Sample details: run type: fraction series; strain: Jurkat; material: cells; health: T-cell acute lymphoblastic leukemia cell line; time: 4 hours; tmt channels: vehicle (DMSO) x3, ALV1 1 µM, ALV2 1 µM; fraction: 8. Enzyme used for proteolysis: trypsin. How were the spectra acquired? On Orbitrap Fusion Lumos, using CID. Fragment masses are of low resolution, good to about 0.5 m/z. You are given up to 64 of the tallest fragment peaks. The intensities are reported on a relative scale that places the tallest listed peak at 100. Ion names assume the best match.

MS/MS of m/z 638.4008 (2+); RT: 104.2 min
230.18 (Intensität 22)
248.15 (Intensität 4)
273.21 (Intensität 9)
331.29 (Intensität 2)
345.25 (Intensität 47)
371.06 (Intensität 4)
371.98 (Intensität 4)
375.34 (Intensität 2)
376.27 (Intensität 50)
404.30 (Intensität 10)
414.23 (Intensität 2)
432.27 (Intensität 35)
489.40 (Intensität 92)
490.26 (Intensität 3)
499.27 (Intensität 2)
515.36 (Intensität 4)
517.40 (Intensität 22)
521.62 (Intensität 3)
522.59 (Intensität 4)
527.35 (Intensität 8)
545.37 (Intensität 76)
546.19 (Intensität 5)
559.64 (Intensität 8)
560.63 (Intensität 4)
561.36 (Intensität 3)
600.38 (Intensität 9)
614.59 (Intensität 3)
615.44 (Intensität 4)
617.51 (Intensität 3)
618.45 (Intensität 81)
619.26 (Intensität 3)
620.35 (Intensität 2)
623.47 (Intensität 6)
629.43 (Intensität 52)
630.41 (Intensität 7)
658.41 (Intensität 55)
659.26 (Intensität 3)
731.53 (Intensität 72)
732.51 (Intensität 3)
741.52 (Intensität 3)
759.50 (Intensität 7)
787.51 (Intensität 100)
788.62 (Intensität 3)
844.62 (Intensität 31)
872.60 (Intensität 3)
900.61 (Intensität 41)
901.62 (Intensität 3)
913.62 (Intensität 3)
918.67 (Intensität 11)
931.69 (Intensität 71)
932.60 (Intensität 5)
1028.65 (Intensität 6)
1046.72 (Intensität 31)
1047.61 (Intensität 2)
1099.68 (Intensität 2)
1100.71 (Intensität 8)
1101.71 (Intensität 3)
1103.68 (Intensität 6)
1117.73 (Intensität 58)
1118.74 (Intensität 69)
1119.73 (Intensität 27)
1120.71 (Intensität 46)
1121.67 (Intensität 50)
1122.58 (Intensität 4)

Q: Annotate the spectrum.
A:
ion	m/z
b1	345.25
y1	376.27
a2	404.30
b2-H2O	414.23
b2	432.27
y2	489.40
y2 iso1	490.26
a3	517.40
b3-H2O	527.35
b3	545.37
b3 iso1	546.19
y3-H2O	600.38
y3	618.45
y3 iso1	619.26
parent-H2O 2+	629.43
b4	658.41
b4 iso1	659.26
y4	731.53
y4 iso1	732.51
a5	759.50
b5	787.51
b5 iso1	788.62
y5	844.62
a6	872.60
b6	900.61
b6 iso1	901.62
y6-H2O	913.62
y6	931.69
y6 iso1	932.60

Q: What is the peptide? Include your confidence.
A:
1. (tmt)-DSLIELK(tmt) (99%)

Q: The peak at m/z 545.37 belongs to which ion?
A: m/z 545.37 is identified as b3, representing the first 3 residues (DSL), charge 1+.